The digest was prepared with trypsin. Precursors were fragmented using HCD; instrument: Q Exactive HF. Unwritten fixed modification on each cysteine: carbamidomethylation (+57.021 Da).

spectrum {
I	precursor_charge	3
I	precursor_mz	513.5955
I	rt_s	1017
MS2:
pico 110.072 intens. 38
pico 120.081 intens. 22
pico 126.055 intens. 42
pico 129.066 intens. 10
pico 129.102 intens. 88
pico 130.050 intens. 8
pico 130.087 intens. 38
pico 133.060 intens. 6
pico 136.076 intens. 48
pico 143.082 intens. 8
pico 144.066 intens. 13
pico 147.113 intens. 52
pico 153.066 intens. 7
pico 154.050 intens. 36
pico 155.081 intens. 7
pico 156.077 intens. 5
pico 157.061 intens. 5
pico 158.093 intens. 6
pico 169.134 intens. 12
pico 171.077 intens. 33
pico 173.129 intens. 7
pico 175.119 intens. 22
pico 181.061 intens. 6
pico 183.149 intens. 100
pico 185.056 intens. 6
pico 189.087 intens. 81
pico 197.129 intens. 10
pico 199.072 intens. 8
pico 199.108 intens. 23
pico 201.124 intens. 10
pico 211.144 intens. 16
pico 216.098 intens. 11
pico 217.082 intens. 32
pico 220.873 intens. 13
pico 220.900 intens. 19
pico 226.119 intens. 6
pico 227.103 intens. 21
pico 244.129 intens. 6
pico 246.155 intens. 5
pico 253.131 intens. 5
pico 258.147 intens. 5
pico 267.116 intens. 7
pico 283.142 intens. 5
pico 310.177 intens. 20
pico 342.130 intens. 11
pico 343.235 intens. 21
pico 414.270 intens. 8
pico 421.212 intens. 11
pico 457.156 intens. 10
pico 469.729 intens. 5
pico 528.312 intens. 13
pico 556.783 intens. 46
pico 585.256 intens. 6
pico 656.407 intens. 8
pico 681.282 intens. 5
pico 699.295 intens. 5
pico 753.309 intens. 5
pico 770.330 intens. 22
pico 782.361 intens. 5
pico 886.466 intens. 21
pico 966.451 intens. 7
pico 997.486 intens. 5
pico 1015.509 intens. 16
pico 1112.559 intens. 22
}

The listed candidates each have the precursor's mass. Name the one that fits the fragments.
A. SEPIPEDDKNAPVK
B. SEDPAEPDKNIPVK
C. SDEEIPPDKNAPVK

A

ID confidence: 0.99
Ions assigned: 147.11 is y1 | 343.24 is y3 | 414.27 is y4 | 528.31 is y5 | 656.41 is y6 | 886.47 is y8 | 1015.51 is y9 | 1112.56 is y10 | 556.78 is y10++ | 217.08 is b2 | 129.10 is y1-H2O | 130.09 is y1-NH3 | 997.49 is y9-H2O | 199.07 is b2-H2O | 189.09 is a2 | 283.14 is internal NAP | 342.13 is internal PED | 457.16 is internal PEDD | 585.26 is internal PEDDK | 699.30 is internal PEDDKN